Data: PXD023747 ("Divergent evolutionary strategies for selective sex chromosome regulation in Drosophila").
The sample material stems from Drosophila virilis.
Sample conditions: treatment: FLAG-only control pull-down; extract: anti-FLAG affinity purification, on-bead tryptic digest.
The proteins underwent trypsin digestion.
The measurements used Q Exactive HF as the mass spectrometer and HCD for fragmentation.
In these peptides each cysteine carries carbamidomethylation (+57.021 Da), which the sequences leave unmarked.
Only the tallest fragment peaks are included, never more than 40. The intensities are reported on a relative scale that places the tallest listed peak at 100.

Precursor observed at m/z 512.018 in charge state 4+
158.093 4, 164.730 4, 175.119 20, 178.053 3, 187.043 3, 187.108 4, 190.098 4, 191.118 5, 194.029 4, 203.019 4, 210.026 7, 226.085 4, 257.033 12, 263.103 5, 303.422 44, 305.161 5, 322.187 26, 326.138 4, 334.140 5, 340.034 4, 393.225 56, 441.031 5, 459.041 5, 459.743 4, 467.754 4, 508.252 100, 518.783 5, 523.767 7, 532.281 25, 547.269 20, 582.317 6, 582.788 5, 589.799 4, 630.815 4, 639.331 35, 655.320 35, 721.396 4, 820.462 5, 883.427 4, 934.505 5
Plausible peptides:
1. IAHGKVDVNEVDLFDAFR (99%)
Elemental formula: C92H141N25O28
Monoisotopic mass: 2044.0378 Da
Explained intensity: 73%
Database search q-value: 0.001
Measured neutral mass: 2044.043 Da
Assigned peaks:
158.093 4 (y1-NH3), 164.730 4 (n/a), 175.119 20 (y1), 178.053 3 (n/a), 187.043 3 (n/a), 187.108 4 (n/a), 190.098 4 (n/a), 191.118 5 (n/a), 194.029 4 (n/a), 203.019 4 (n/a), 210.026 7 (n/a), 226.085 4 (n/a), 257.033 12 (n/a), 263.103 5 (int FD), 303.422 44 (n/a), 305.161 5 (y2-NH3), 322.187 26 (b3), 326.138 4 (n/a), 334.140 5 (int FDA), 340.034 4 (n/a), 393.225 56 (y3), 441.031 5 (n/a), 459.041 5 (n/a), 459.743 4 (n/a), 467.754 4 (b9^2+), 508.252 100 (y4), 518.783 5 (n/a), 523.767 7 (b10-NH3^2+), 532.281 25 (b10^2+), 547.269 20 (y9-H2O^2+), 582.317 6 (n/a), 582.788 5 (n/a), 589.799 4 (n/a), 630.815 4 (b12-NH3^2+), 639.331 35 (b12^2+), 655.320 35 (y5), 721.396 4 (b7), 820.462 5 (b8), 883.427 4 (y7), 934.505 5 (b9)